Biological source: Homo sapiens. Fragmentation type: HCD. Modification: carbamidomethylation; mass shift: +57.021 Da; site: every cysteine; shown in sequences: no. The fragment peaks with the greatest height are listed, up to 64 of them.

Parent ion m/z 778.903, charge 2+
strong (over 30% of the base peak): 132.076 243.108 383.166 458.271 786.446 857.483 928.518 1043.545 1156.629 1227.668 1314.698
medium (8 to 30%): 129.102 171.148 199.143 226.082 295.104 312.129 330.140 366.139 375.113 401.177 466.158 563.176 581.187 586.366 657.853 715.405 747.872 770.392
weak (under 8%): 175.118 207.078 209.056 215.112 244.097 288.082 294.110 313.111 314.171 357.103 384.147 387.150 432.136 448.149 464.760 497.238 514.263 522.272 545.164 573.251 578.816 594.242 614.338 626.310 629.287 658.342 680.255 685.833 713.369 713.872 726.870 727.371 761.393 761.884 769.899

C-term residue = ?
R, arginine.

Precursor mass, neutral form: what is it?
1555.791 Da, i.e. (m/z − 1.00728) × 2.

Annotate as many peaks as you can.
1043.545 [y(10)] | 243.108 [b(2)] | 1314.698 [y(13)] | 1156.629 [y(11)] | 383.166 [b(4)-H2O] | 857.483 [y(8)] | 928.518 [y(9)] | 458.271 [y(4)] | 1227.668 [y(12)] | 786.446 [y(7)] | 226.082 [b(2)-NH3] | 586.366 [y(5)] | 401.177 [b(4)] | 770.392 [prec-NH3^2+] | 330.140 [b(3)] | 657.853 [y(13)^2+] | 312.129 [b(3)-H2O] | 715.405 [y(6)] | 175.118 [y(1)] | 769.899 [prec-H2O^2+] | 313.111 [b(3)-NH3] | 614.338 [y(12)^2+] | 384.147 [b(4)-NH3] | 578.816 [y(11)^2+] | 629.287 [b(6)] | 514.263 [b(5)] | 464.760 [y(9)^2+] | 215.112 [a(2)] | 713.872 [y(14)-NH3^2+ isotope] | 713.369 [y(14)-NH3^2+] | 497.238 [b(5)-NH3] | 522.272 [y(10)^2+]

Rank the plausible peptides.
NQSAIDAAAEKPSVR, 99%

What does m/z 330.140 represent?
Ion: b(3). m/z: 330.140. Corresponds to the first 3 residues (NQS), charge 1+.

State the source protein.
Branched-chain alpha-ketoacid dehydrogenase kinase (BCKDK, O14874), residues 55 to 69.

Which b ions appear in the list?
b2, b3, b4, b5 and b6.